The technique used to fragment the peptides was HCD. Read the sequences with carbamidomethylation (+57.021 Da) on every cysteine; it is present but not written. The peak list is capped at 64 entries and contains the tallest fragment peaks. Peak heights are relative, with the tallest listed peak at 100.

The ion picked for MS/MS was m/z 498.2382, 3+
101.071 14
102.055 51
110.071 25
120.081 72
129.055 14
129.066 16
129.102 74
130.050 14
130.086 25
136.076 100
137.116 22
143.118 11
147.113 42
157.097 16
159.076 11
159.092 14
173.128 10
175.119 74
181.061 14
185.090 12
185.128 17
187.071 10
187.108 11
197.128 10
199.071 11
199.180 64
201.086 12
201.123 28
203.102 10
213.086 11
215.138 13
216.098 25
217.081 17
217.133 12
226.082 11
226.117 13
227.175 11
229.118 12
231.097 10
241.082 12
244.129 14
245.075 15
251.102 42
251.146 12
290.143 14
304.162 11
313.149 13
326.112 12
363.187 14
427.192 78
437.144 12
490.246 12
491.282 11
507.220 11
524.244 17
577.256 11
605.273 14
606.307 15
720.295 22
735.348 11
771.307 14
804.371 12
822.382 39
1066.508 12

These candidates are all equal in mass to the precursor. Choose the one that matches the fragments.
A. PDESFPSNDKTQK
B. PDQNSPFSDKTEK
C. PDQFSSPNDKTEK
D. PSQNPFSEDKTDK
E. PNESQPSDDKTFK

PSQNPFSEDKTDK, option D. Matched b and y ions stand at 2 for A, 2 for B, 2 for C, 11 for D and 1 for E.

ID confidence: 0.99
Fragment ions:
ion	m/z
Imm-Q	101.071
Imm-E	102.055
Imm-F	120.081
y1-H2O	129.102
y1-NH3	130.086
y1	147.113
a2	157.097
b2	185.090
y2-H2O	244.129
b3	313.149
y3	363.187
b4	427.192
y4	491.282
b5-NH3	507.220
b5	524.244
y5	606.307
y6	735.348
y7-H2O	804.371
y7	822.382
y9	1066.508